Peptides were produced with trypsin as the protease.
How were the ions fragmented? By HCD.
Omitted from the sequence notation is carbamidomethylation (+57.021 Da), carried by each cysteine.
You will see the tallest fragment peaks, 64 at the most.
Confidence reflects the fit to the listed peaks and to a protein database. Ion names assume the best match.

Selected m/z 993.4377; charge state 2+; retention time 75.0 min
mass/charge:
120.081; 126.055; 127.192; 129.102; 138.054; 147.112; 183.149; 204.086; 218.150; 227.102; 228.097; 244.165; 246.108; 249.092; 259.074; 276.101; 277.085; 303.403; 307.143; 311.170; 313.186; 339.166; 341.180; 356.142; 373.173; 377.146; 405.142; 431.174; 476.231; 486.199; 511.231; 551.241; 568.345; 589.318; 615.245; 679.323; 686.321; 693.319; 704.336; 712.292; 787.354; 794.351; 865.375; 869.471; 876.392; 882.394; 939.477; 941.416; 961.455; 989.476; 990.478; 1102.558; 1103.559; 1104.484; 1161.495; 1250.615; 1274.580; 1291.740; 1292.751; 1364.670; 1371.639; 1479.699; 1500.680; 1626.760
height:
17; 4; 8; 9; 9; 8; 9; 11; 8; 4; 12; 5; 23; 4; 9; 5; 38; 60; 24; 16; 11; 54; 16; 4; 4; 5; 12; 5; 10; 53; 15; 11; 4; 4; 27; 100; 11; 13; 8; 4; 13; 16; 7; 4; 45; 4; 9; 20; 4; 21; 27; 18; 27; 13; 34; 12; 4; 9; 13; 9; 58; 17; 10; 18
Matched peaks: y1 +K (147.112) | y2 +C (307.143) | y4 +GF (511.231) | y6 +PA (679.323) | y7 +D (794.351) | y8 +F (941.416) | y9 +Y (1104.484) | y10 +G (1161.495) | y11 +L (1274.580) | y12 +P (1371.639) | y12++ (686.321) | y13 +E (1500.680) | b4 (339.166) | b5 +M(ox) (486.199) | b6 +E (615.245) | b7 +P (712.292) | b9 +LG (882.394) | y1-H2O (129.102) | b6-CH4SO (551.241) | b9-NH3 (865.375) | a4 (311.170) | internal-EP (227.102) | internal-M(ox)E-H2O (259.074) | internal-GAM(ox) (276.101) | internal-M(ox)E (277.085) | internal-GAM(ox)E (405.142) | internal-PLGYFD (693.319) | Imm-F (120.081)
Peptide: (pyro)-QVGAM(ox)EPLGYFDPAGFCK
Estimated confidence: secure, 99%
Modified residues: cyclisation to pyroglutamate on the N-terminus and oxidation on M5; Elemental formula: C90H128N20O27S2; Calculated monoisotopic mass: 1984.8699 Da; Explained intensity: 56%; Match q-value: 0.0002; Neutral mass: 1984.861 Da; Order taken from the database: Q1-A4, P13-A14, G15-F16